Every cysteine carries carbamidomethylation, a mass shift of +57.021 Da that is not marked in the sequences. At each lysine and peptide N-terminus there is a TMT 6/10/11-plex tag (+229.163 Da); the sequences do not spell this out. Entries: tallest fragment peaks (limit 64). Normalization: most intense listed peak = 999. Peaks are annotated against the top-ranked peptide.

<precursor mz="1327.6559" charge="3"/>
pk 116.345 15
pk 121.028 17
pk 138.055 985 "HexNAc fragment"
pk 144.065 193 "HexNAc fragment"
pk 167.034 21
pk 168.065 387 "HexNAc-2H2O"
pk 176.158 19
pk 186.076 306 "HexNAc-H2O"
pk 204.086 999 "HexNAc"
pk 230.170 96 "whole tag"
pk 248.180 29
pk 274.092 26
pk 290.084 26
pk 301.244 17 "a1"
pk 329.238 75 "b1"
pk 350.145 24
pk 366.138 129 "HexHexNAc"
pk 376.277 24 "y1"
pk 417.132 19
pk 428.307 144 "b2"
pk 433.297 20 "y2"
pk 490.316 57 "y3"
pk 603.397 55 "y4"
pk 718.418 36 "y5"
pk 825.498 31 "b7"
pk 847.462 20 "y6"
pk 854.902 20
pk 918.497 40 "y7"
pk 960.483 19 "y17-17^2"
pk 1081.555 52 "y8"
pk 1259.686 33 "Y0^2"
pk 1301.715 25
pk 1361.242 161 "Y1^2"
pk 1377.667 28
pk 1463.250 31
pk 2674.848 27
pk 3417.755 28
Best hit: VVPGSGVLN[Glycan:HexNAc4Hex4]GTQVYAEDLGGK at M+2
P(correct): 90%
Not ruled out: none close
Bonds covered: 11 of 20
Source protein: Polymeric immunoglobulin receptor (PIGR, A0A9L0T780)
Location: 227-247
Order not shown by the fragments: P3-V7, L8-V13

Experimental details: Sample origin: Equus caballus. Experimental condition: material: saliva; mixed conditions: acute abdominal disease and healthy horses with pooled internal standard. Protein digestion was performed with trypsin. Source instrument: Q Exactive Plus.